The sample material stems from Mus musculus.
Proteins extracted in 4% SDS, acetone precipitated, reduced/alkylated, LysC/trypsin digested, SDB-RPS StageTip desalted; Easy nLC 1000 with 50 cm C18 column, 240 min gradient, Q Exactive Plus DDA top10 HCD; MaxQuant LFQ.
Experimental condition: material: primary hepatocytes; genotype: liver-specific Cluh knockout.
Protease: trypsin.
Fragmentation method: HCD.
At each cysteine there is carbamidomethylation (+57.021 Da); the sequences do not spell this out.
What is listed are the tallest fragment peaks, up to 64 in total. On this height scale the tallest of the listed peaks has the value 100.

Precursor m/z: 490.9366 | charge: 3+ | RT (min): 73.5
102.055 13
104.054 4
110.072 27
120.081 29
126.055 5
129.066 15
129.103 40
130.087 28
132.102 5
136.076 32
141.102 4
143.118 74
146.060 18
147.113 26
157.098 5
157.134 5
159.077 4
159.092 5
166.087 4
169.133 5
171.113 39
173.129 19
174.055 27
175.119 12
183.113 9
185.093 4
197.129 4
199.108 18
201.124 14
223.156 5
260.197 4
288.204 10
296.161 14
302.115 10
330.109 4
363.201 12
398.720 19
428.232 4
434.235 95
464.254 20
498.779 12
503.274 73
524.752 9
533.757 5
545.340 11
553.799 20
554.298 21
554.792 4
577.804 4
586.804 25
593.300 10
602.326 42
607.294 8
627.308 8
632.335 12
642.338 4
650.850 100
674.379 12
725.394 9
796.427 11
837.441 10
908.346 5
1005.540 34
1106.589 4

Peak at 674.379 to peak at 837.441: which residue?
Measured gap 163.062 versus residue mass 163.063: a match to tyrosine (Y).

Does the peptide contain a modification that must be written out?
None.

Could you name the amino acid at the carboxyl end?
Lysine, symbol K.

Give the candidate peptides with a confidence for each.
AVPPTPAYELREK
Match probability: 99%

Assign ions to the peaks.
imm E (102.055) | y1-H2O (129.103) | y1-NH3 (130.087) | imm Y (136.076) | a2 (143.118) | y1 (147.113) | internal-VP-CO (169.133) | b2 (171.113) | internal-VP (197.129) | internal-PT (199.108) | internal-PPT (296.161) | y11+++ (434.235) | internal-PPTPA (464.254) | y8++ (503.274) | y4 (545.340) | y9++ (553.799) | y9++ M+1 (554.298) | y10++ (602.326) | y11-NH3++ (642.338) | y11++ (650.850) | y5 (674.379) | y6 (837.441) | y8 (1005.540) | y9 (1106.589)